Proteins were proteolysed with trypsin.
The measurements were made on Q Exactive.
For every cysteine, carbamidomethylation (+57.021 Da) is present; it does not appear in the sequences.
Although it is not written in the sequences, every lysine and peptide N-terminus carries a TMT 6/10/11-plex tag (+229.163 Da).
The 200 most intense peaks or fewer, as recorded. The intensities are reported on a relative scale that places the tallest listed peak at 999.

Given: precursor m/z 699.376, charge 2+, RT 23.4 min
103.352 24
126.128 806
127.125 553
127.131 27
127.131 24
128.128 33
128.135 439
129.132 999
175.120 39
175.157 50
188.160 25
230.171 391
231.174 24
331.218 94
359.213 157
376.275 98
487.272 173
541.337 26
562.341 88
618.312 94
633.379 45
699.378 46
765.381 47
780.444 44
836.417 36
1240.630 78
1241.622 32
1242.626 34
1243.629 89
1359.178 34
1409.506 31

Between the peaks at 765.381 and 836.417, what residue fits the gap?
The difference is 71.036, which corresponds to alanine (A), residue mass 71.037.

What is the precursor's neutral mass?
Applying (m/z − 1.00728) × 2 yields 1396.737 Da.

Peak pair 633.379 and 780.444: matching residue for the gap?
The spacing comes out at 147.065. That corresponds to phenylalanine (F), residue mass 147.068.

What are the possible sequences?
EQMFAGEK
How sure: 99%

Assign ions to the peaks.
reporter 126.128
reporter 127.125
reporter 127.131
reporter 127.131
reporter 128.128
reporter 128.135
reporter 129.132
whole tag 230.171
whole tag+i 231.174
a1 331.218
b1 359.213
y1 376.275
b2 487.272
y3 562.341
b3 618.312
y4 633.379
prec(2+) 699.378
b4 765.381
y5 780.444
b5 836.417

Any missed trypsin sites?
Count: 0.

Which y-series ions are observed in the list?
y1, y3, y4 and y5.

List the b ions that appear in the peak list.
b1, b2, b3, b4 and b5.

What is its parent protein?
Glucose-6-phosphate isomerase (gpia, A0A8M1PDD1), residues 81 to 88.